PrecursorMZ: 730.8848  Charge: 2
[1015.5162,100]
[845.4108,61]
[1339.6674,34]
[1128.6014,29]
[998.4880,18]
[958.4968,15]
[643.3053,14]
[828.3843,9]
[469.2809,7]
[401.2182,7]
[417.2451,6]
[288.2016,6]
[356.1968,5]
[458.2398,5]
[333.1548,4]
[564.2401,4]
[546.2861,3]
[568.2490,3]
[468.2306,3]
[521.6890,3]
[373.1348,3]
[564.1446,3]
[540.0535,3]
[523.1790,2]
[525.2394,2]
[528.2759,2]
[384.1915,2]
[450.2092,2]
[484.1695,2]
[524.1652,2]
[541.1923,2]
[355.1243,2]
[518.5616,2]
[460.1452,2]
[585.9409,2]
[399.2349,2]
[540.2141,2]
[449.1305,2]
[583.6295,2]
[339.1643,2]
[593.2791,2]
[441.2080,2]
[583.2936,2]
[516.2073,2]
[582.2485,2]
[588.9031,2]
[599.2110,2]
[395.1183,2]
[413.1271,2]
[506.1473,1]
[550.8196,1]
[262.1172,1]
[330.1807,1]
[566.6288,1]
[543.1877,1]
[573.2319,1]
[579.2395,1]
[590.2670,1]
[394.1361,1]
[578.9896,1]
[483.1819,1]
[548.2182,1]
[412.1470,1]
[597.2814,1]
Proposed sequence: FNALGIGQNEELR, very strong, 99%
Precursor mass error: +9.0 ppm | Intensity explained: 66% | From protein: Tellurium resistance protein terD4 (terD4, Q187A9) | Position in protein: 169-181 | Residues the ladder does not order: F1-N2, G7-N9, L12-R13
Peak identities:
[1015.5162,100] y9
[845.4108,61] y7
[1339.6674,34] ?
[1128.6014,29] y10
[998.4880,18] y9-NH3
[958.4968,15] y8
[643.3053,14] y5-NH3
[828.3843,9] y7-NH3
[469.2809,7] ?
[401.2182,7] ?
[417.2451,6] y3
[288.2016,6] y2
[356.1968,5] ?
[458.2398,5] ?
[333.1548,4] b3
[564.2401,4] ?
[546.2861,3] y4
[568.2490,3] ?
[468.2306,3] ?
[521.6890,3] ?
[373.1348,3] internal-NEE
[564.1446,3] ?
[540.0535,3] ?
[523.1790,2] ?
[525.2394,2] ?
[528.2759,2] y4-H2O
[384.1915,2] ?
[450.2092,2] ?
[484.1695,2] ?
[524.1652,2] ?
[541.1923,2] ?
[355.1243,2] internal-NEE-H2O
[518.5616,2] ?
[460.1452,2] ?
[585.9409,2] ?
[399.2349,2] y3-H2O
[540.2141,2] ?
[449.1305,2] ?
[583.6295,2] ?
[339.1643,2] ?
[593.2791,2] ?
[441.2080,2] ?
[583.2936,2] ?
[516.2073,2] ?
[582.2485,2] ?
[588.9031,2] ?
[599.2110,2] ?
[395.1183,2] ?
[413.1271,2] ?
[506.1473,1] ?
[550.8196,1] ?
[262.1172,1] b2
[330.1807,1] ?
[566.6288,1] ?
[543.1877,1] ?
[573.2319,1] ?
[579.2395,1] ?
[590.2670,1] ?
[394.1361,1] ?
[578.9896,1] ?
[483.1819,1] ?
[548.2182,1] ?
[412.1470,1] ?
[597.2814,1] ?

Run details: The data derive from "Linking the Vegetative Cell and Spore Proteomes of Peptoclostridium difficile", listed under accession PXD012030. The sample derives from Clostridioides difficile 630. The study compares the proteomes of Peptoclostridium difficile vegetative cells and spores. 15N-labelled vegetative cells are mixed with unlabelled spores for relative quantification of proteins shared or specific to each cell form. The protease here was trypsin.